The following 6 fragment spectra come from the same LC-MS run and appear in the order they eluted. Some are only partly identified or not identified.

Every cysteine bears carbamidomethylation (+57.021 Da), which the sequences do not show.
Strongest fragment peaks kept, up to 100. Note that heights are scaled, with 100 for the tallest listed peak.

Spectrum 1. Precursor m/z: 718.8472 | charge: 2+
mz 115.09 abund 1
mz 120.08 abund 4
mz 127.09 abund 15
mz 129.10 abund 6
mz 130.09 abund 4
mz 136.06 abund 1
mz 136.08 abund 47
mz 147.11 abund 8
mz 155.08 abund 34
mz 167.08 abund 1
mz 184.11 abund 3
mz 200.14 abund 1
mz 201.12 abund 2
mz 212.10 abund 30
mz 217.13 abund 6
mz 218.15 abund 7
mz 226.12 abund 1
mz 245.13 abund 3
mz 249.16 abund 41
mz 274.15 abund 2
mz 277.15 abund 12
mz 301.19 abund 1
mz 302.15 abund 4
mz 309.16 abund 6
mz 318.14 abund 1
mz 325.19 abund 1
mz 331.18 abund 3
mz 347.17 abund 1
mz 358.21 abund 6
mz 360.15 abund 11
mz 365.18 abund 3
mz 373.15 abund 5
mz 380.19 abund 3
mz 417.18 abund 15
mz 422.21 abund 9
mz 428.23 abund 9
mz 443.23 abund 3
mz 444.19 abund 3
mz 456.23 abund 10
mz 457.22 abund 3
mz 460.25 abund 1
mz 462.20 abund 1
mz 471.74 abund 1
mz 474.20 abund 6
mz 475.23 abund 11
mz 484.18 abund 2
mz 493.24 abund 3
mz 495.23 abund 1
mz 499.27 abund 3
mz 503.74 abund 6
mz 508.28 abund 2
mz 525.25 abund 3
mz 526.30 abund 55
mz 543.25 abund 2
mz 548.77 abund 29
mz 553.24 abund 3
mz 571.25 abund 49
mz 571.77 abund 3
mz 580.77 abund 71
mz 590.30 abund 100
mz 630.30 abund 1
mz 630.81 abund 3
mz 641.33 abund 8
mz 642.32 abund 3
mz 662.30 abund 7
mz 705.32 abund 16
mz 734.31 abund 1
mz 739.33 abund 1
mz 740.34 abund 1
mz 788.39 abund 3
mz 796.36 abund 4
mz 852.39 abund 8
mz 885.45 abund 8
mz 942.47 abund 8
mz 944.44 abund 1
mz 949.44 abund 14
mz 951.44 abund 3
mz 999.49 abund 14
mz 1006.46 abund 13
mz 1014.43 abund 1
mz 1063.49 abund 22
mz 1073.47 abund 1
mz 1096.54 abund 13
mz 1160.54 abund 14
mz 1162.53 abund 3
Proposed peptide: IYPGGPFDPAGM(+15.99)AK, probability 99%
Molecular formula: C66H97N15O19S; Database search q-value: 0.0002; Observed mass: 1435.680 Da
Fragment ions: 590.30 y6, 580.77 y12(2+), 526.30 y6-CH4SO, 571.25 int(PGGPFD), 136.08 immonium Y, 249.16 a2, 155.08 int(PG), 212.10 int(PGG), 548.77 y12-CH4SO(2+), 1063.49 y11, 705.32 y7, 127.09 int(PG-CO), 417.18 int(GPFD), 1160.54 y12, 999.49 y11-CH4SO, 949.44 y9, 1096.54 y12-CH4SO, 1006.46 y10, 277.15 b2, 475.23 y9(2+), 360.15 int(PFD), 456.23 int(PGGPF), 422.21 y4, 852.39 y8, 942.47 y10-CH4SO, 641.33 y7-CH4SO, 885.45 y9-CH4SO, 147.11 y1, 218.15 y2, 662.30 y13(2+), 129.10 y1-H2O, 217.13 int(PF-CO), 503.74 y10(2+), 309.16 int(PGGP), 358.21 y4-CH4SO, 373.15 int(PAGM(+15.99)), 302.15 int(GPF), 130.09 y1-NH3, 120.08 immonium F, 493.24 y5, 444.19 int(PAGM(+15.99)A), 571.77 y12-H2O(2+), 245.13 int(PF), 788.39 y8-CH4SO, 365.18 y3, 443.23 y9-CH4SO(2+), 201.12 y2-NH3, 226.12 int(PAG), 200.14 y2-H2O, 471.74 y10-CH4SO(2+), 944.44 b9, 318.14 int(YPG), 630.30 y13-CH4SO(2+), 301.19 y3-CH4SO, 347.17 y3-H2O

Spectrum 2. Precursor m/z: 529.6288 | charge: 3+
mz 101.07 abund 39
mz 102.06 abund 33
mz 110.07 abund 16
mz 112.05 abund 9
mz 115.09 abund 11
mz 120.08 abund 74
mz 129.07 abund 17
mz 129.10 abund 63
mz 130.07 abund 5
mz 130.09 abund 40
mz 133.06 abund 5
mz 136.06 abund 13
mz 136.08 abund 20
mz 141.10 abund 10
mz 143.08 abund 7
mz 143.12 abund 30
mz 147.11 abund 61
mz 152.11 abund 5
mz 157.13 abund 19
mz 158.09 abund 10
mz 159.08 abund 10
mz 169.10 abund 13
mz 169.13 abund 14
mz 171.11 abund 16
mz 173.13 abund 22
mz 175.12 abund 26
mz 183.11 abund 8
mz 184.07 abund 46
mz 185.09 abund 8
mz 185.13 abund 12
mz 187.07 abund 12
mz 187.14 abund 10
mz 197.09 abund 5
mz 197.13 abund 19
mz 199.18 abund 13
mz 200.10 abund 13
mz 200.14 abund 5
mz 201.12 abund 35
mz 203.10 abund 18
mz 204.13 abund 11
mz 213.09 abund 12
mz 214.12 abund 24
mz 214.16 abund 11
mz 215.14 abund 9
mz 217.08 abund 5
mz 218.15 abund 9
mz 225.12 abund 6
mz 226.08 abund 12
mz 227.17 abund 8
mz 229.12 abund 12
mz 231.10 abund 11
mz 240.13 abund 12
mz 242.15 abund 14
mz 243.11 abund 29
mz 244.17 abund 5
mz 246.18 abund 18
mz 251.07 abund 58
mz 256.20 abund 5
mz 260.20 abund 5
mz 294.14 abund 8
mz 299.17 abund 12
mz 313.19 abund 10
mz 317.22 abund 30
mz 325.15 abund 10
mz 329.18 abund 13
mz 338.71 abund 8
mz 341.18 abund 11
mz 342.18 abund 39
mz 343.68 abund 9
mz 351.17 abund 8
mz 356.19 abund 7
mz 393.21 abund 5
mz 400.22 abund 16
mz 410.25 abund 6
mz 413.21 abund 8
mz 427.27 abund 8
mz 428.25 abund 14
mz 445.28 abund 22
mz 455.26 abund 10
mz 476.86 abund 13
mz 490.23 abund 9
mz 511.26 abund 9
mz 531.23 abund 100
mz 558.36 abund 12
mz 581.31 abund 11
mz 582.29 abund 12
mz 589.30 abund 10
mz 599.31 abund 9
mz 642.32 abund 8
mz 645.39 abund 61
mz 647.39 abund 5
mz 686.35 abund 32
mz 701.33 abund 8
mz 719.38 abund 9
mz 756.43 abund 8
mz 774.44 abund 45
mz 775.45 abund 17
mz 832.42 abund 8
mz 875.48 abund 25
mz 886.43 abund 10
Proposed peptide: VNQIGSLTESIQAVK, probability 99%
Molecular formula: C68H119N19O24; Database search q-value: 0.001; Observed mass: 1585.865 Da
Fragment ions: 129.10 y1-H2O, 645.39 y6, 147.11 y1, 774.44 y7, 130.09 y1-NH3, 101.07 immonium Q, 342.18 b3, 102.06 immonium E, 317.22 y3, 875.48 y8, 214.12 b2, 445.28 y4, 246.18 y2, 428.25 y4-NH3, 329.18 int(SIQ), 299.17 int(QIG), 582.29 b6-NH3, 558.36 y5, 581.31 b6-H2O, 325.15 b3-NH3, 313.19 int(IQA), 455.26 b4, 599.31 b6, 427.27 y4-H2O, 756.43 y7-H2O, 356.19 int(NQI), 197.09 b2-NH3

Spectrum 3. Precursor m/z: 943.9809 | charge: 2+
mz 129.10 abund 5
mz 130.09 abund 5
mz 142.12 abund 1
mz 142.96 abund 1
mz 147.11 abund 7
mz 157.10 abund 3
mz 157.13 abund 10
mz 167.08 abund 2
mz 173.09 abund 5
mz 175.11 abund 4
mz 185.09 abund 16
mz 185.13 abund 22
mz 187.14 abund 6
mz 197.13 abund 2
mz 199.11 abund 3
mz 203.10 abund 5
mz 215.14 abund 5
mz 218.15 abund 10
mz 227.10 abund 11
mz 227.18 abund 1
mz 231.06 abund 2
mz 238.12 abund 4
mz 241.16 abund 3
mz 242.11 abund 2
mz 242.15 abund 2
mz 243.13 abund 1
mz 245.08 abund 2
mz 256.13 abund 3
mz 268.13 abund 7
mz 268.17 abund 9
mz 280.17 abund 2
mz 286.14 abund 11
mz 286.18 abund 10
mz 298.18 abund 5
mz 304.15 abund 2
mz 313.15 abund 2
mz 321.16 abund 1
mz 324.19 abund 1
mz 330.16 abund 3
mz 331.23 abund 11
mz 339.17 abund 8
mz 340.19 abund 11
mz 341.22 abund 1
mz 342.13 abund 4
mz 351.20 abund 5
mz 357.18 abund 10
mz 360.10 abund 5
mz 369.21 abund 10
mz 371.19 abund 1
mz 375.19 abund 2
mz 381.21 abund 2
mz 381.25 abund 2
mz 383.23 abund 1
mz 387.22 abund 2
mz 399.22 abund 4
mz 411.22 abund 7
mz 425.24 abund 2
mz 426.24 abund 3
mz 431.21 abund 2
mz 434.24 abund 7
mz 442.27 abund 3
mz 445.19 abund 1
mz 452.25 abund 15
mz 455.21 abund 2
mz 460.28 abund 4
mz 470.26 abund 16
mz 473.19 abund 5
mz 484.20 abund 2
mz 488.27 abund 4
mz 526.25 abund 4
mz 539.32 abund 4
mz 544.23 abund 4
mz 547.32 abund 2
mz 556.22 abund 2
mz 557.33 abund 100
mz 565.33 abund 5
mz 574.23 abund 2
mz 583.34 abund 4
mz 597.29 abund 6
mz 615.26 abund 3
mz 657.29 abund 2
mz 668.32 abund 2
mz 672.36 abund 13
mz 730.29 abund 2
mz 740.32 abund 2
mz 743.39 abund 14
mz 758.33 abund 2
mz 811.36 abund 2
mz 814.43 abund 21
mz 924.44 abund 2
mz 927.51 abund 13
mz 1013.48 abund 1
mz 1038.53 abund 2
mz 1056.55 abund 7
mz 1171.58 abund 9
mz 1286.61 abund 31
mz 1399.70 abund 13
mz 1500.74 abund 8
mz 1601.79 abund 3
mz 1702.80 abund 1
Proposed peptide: IATTTIDDELAADPELAK, probability 99%
Molecular formula: C81H135N19O32; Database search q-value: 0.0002; Observed mass: 1885.947 Da
Fragment ions: 557.33 y5, 1286.61 y12, 185.13 b2, 814.43 y8, 185.09 int(TT-H2O), 470.26 b5-H2O, 743.39 y7, 1399.70 y13, 672.36 y6, 927.51 y9, 227.10 int(PE), 286.14 int(TTT-H2O), 340.19 int(PEL), 331.23 y3, 286.18 b3, 157.13 a2, 218.15 y2, 369.21 b4-H2O, 268.17 b3-H2O, 1171.58 y11, 1500.74 y14, 147.11 y1, 411.22 int(PELA), 1056.55 y10, 187.14 int(TI-CO), 473.19 int(IDDE), 360.10 int(DDE), 130.09 y1-NH3, 173.09 int(AT), 215.14 int(TI), 129.10 y1-H2O, 203.10 int(TT), 342.13 int(DPE), 539.32 y5-H2O, 460.28 y4, 488.27 b5, 175.11 int(TT-CO), 583.34 b6-H2O, 1601.79 y15, 199.11 int(PE-CO), 442.27 y4-H2O, 330.16 int(TID), 197.13 int(TI-H2O), 304.15 int(TTT), 387.22 b4, 245.08 int(DE), 375.19 int(ATTT), 455.21 int(DPEL), 231.06 int(DD), 431.21 int(TTID), 445.19 int(TIDD), 371.19 int(LAAD), 243.13 int(EL)

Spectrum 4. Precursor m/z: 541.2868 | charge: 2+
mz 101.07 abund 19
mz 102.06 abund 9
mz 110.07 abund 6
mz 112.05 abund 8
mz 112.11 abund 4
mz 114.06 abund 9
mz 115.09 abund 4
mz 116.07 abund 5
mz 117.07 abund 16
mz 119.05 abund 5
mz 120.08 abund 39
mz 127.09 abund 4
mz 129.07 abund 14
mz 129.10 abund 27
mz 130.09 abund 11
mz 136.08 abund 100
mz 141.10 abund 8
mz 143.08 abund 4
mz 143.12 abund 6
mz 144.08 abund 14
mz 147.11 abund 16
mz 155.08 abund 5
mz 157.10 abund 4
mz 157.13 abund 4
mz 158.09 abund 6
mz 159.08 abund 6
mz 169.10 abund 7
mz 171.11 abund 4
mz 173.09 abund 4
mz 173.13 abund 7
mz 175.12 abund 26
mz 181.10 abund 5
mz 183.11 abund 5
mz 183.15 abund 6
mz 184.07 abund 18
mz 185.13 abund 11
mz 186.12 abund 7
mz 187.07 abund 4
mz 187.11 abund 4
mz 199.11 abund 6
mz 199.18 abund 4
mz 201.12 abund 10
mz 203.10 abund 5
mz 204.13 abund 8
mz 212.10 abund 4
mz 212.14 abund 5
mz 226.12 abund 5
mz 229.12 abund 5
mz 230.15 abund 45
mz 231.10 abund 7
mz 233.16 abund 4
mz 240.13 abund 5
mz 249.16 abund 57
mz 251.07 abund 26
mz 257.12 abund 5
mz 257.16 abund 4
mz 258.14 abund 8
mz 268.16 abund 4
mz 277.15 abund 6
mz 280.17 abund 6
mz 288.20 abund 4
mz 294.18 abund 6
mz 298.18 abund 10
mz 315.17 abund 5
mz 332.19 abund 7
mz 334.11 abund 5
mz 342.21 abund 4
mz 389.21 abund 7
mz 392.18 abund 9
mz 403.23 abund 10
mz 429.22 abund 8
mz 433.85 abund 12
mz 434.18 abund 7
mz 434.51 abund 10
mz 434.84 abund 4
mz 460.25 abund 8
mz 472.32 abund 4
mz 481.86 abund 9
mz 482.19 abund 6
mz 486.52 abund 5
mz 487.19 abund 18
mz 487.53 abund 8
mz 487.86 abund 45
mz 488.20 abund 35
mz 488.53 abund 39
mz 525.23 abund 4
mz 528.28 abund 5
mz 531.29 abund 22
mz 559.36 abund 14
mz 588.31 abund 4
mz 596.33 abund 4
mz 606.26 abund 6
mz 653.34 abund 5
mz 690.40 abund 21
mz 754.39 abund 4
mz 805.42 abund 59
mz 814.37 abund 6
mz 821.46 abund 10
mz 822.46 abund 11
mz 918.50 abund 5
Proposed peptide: YIDMSILAR, probability 99%
Molecular formula: C48H80N12O14S; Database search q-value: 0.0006; Observed mass: 1080.559 Da
Fragment ions: 136.08 immonium Y, 805.42 y7, 249.16 a2, 175.12 y1, 690.40 y6, 559.36 y5, 392.18 b3, 277.15 b2, 158.09 y1-NH3, 334.11 int(DMS), 918.50 y8, 342.21 y3-NH3, 472.32 y4

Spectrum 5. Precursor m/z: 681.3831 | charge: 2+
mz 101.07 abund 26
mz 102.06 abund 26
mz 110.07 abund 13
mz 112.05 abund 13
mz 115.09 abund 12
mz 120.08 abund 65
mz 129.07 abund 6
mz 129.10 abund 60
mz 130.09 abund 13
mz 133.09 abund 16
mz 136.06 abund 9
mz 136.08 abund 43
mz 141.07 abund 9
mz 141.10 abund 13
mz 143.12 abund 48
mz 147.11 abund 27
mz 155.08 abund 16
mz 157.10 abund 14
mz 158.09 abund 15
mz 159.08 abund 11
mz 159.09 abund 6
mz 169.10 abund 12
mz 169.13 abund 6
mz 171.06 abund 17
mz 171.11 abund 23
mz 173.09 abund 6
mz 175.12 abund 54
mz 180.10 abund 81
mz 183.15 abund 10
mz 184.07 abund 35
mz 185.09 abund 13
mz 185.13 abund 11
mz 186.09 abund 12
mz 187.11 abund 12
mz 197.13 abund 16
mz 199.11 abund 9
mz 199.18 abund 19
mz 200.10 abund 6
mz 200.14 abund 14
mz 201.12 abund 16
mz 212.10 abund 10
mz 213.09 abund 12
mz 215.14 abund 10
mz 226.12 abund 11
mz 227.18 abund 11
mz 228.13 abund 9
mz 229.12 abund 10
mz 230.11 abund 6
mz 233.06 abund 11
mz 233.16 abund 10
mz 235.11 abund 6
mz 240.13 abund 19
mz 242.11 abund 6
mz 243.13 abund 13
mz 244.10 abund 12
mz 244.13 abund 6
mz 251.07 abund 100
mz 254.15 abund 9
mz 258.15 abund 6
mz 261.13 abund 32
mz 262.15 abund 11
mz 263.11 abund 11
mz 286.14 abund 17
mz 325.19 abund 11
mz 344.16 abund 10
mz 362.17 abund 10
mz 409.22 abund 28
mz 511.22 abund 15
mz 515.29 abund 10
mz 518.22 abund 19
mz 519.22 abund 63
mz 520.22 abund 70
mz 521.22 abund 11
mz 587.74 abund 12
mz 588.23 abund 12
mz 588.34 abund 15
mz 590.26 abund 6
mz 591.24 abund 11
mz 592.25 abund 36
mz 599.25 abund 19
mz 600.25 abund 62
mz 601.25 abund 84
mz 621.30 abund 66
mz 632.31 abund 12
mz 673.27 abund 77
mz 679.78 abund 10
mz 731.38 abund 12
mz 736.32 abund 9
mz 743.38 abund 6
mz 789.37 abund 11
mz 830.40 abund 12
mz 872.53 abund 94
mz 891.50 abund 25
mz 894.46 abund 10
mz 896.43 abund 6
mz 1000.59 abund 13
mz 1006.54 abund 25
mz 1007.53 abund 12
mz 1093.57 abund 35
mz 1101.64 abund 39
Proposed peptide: IM(+15.99)TQPINLIFR, probability 55%; another sequence or form, probability 45%
Observed mass: 1360.752 Da
Fragment ions: 872.53 y7, 120.08 immonium F, 175.12 y1, 1101.64 y9, 261.13 b2, 101.07 immonium Q, 197.13 b2-CH4SO, 158.09 y1-NH3, 1000.59 y8, 344.16 b3-H2O, 362.17 b3

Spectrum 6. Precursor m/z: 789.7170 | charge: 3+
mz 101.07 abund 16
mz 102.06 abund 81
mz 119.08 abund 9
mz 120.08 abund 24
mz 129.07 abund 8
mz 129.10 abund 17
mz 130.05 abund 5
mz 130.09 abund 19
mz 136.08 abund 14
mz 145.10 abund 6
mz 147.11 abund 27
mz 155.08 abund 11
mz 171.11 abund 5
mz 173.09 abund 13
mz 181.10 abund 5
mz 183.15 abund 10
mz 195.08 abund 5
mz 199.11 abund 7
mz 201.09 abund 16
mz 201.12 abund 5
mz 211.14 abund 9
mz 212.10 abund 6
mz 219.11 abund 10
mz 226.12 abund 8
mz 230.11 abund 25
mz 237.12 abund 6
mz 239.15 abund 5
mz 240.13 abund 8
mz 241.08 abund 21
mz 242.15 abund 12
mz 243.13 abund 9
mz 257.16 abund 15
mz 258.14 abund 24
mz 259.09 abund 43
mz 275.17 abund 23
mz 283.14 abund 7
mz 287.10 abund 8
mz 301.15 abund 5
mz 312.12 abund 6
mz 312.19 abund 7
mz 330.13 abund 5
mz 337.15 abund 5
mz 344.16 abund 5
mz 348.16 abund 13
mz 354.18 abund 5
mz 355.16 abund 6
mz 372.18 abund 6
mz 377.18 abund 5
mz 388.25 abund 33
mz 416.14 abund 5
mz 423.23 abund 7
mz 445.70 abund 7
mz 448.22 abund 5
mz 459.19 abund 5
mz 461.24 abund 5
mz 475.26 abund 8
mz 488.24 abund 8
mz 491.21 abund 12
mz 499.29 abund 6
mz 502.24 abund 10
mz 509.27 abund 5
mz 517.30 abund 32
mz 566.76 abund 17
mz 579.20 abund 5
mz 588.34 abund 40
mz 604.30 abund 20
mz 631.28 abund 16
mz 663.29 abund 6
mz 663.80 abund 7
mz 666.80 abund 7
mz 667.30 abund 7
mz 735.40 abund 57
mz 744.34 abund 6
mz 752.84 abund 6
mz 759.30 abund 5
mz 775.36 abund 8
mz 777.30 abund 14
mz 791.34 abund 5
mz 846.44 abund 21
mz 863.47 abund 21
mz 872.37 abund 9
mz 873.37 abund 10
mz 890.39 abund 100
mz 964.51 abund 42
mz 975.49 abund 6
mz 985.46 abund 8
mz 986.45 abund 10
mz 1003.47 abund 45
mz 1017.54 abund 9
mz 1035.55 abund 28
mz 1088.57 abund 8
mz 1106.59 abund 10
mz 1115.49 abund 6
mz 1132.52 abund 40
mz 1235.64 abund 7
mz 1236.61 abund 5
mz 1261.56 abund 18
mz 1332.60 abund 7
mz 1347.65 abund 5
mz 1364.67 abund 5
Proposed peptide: LPTYEGNDIEEAATQFAELQK, probability 90%; PLTYEGNDIEEAATQFAELQK, probability 10%
These differ by one swap of neighbours.
Molecular formula: C104H159N25O38; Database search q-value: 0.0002; Observed mass: 2366.129 Da
Fragment ions (first sequence): 890.39 b8, 102.06 immonium E, 735.40 y6, 1003.47 b9, 259.09 int(EE), 964.51 y8, 588.34 y5, 1132.52 b10, 388.25 y3, 517.30 y4, 1035.55 y9, 147.11 y1, 230.11 int(TQ), 258.14 y2-NH3, 120.08 immonium F, 275.17 y2, 241.08 int(EE-H2O), 846.44 y7-NH3, 863.47 y7, 604.30 b5, 130.09 y1-NH3, 1261.56 b11, 129.10 y1-H2O, 101.07 immonium Q, 201.09 int(EA), 257.16 y2-H2O, 136.08 immonium Y, 348.16 int(FAE), 173.09 int(AT), 242.15 int(LQ), 491.21 int(PTYE), 155.08 int(AT-H2O), 1106.59 y10, 873.37 b8-NH3, 986.45 b9-NH3, 219.11 int(FA), 183.15 a2, 872.37 b8-H2O, 1017.54 y9-H2O, 243.13 int(IE), 211.14 b2, 775.36 b7, 475.26 b4, 985.46 b9-H2O, 1088.57 y10-H2O, 287.10 int(GND), 1332.60 b12, 199.11 int(PT), 312.19 b3, 1235.64 y11, 283.14 int(ATQ-H2O), 423.23 y7-H2O(2+), 212.10 int(TQ-H2O), 499.29 y4-H2O, 975.49 a9, 145.10 int(AT-CO), 1115.49 b10-NH3, 181.10 int(PT-H2O), 1364.67 y12, 448.22 int(ATQF), 509.27 y9-H2O(2+), 377.18 int(TQF), 171.11 int(PT-CO), 1347.65 y12-NH3, 301.15 int(ATQ), 461.24 int(FAEL), 416.14 int(EGND)

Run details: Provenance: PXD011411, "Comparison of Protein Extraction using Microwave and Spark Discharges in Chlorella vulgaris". The material is from Chlorella vulgaris. Proteolytic enzyme: trypsin. Fragmentation by HCD; spectra measured on Q Exactive.